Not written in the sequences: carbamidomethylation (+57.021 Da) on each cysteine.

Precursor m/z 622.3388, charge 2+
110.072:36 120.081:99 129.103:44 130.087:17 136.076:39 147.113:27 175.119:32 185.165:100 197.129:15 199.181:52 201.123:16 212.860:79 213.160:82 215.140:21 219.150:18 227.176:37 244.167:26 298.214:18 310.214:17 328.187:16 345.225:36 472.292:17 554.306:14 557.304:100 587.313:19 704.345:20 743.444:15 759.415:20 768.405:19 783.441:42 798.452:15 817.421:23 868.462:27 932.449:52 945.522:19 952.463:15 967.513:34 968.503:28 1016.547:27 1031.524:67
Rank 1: LVVDLM[+15.9949]PN[+0.9840]GLR, 0.98
Mods: oxidation on M6 and deamidation on N8
Chemical formula: C54H94N14O17S
Matched intensity: 38%
Cleavages seen: 7 of 10
Source protein: Sodium/glucose cotransporter 1 (slc5a1, Q6NWE6)
Position in protein: 366-376
Taxon: Danio rerio
Residues the ladder does not order: L1-V2, P7-N8, G9-L10
Fragment assignments: 557.304 is y5, 185.165 is a2, 213.160 is b2, 1031.524 is y9, 932.449 is y8, 345.225 is y3, 175.119 is y1, 817.421 is y7, 704.345 is y6, 328.187 is int. VDL

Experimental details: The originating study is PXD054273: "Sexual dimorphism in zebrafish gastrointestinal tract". The specimen is from Danio rerio. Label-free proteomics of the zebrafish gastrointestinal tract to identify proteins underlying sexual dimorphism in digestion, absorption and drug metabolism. The sample: material: gastrointestinal tract. The peptides come from proteins digested with trypsin. The measurements used Q Exactive HF as the mass spectrometer and HCD for fragmentation.